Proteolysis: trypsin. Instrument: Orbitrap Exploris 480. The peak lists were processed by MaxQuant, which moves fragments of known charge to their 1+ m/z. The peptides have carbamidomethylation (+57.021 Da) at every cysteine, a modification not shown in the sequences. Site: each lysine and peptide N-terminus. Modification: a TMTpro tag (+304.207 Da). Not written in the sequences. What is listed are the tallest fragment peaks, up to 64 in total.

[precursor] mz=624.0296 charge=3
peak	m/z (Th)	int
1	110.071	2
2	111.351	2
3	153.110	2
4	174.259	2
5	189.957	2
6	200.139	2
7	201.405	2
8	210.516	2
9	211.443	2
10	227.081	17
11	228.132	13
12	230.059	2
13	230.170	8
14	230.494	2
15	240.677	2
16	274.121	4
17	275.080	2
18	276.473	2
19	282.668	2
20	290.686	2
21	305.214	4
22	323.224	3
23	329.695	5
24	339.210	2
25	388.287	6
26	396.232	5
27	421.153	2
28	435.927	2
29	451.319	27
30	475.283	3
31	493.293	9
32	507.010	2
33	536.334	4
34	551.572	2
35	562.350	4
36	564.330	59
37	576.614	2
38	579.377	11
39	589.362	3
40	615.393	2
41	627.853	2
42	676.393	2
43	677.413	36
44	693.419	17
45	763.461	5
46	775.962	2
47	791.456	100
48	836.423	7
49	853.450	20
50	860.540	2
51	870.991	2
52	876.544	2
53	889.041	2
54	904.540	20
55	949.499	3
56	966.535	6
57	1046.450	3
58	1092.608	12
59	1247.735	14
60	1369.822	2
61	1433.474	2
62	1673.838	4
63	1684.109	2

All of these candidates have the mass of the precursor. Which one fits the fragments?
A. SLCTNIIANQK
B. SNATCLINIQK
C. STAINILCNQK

C, that is, STAINILCNQK.

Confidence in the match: almost certain
Peak annotations: {"200.139": "internal IN-CO", "228.132": "internal IN", "274.121": "internal LC", "275.080": "internal CN", "305.214": "tag ion", "451.319": "y1", "475.283": "b2-H2O", "493.293": "b2", "536.334": "a3", "562.350": "y2-NH3", "564.330": "b3", "579.377": "y2", "676.393": "y3-NH3", "677.413": "b4", "693.419": "y3", "763.461": "a5", "791.456": "b5", "836.423": "y4-NH3", "853.450": "y4", "876.544": "a6", "904.540": "b6", "949.499": "y5-NH3", "966.535": "y5"}